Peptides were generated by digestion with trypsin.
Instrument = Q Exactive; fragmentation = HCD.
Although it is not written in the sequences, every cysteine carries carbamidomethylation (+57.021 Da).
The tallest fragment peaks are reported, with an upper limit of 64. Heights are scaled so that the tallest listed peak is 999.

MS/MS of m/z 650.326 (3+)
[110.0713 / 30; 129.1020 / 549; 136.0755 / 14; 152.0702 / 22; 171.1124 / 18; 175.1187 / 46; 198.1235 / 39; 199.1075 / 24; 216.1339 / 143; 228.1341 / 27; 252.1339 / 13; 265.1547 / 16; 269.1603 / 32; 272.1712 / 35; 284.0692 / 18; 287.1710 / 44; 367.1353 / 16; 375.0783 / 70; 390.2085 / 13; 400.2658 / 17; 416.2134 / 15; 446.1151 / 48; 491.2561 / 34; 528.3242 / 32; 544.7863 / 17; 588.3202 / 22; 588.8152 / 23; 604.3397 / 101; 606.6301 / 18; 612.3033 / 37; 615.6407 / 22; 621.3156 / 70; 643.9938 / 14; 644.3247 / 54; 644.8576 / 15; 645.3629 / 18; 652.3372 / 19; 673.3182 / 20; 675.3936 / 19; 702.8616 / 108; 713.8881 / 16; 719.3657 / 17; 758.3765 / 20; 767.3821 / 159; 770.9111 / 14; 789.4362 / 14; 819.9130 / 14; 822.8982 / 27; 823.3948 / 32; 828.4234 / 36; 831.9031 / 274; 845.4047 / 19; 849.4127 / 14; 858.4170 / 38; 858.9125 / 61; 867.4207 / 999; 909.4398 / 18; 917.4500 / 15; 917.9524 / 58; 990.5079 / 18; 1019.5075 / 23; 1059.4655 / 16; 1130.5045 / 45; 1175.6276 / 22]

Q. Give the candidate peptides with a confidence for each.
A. SKAEETQRSVNDLTSQR
How sure: 99%

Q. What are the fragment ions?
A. y15^2 867.42, y14^2 831.90, y13^2 767.38, b2 216.13, y12^2 702.86, y5 604.34, y16^3 621.32, y15-17^2 858.91, p-18^3 644.32, y1 175.12, b3 287.17, b2-18 198.12, y15-18^2 858.42, y4 491.26, b3-18 269.16, y14-17^2 823.39, y14-18^2 822.90, b2-17 199.11, y9 1019.51, y13-18^2 758.38, b12^2 673.32, y11^2 652.34, y6 719.37, b4 416.21, y3 390.21